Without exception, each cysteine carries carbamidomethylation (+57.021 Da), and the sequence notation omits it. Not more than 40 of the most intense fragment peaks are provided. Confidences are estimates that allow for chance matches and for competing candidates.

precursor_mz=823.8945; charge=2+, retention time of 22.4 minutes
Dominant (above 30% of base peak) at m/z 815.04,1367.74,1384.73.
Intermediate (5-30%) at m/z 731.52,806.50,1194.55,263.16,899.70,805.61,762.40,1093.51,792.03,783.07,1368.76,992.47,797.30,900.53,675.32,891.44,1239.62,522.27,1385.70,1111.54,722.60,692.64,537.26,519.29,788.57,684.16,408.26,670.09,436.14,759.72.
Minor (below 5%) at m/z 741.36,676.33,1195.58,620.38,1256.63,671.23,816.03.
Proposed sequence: QGPGLTTTESRQQPM[+15.9949] [almost certain]
Mods: oxidation on M15 | Calculated mass: 1645.7730 Da | Precursor mass error: +0.9 ppm | Bond coverage: 11 of 14 | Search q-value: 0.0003 | From protein: Lysosomal alpha-glucosidase (GAA, P10253) | Organism: Homo sapiens | Measured neutral mass: 1645.774 Da | Termini: one end was not made by the enzyme
Labelled peaks:
m/z 263.16: y2
m/z 436.14: b5-NH3
m/z 519.29: y4
m/z 537.26: b6-NH3
m/z 675.32: y5
m/z 676.33: y5 M+1
m/z 731.52: y13++
m/z 741.36: b14++
m/z 762.40: y6
m/z 815.04: p-H2O++
m/z 891.44: y7
m/z 992.47: y8
m/z 1093.51: y9
m/z 1111.54: b11-NH3
m/z 1194.55: y10
m/z 1195.58: y10 M+1
m/z 1239.62: b12-NH3
m/z 1256.63: b12
m/z 1367.74: b13-NH3
m/z 1368.76: b13-NH3 M+1
m/z 1384.73: b13
m/z 1385.70: b13 M+1

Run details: Taxonomy: Homo sapiens. Conditions of this sample: method: Orbitrap Fusion Lumos, chymotrypsin digest, CID. The proteins had been digested by chymotrypsin. Method used for fragmentation: CID. Expect fragment mass errors of up to 0.5 m/z.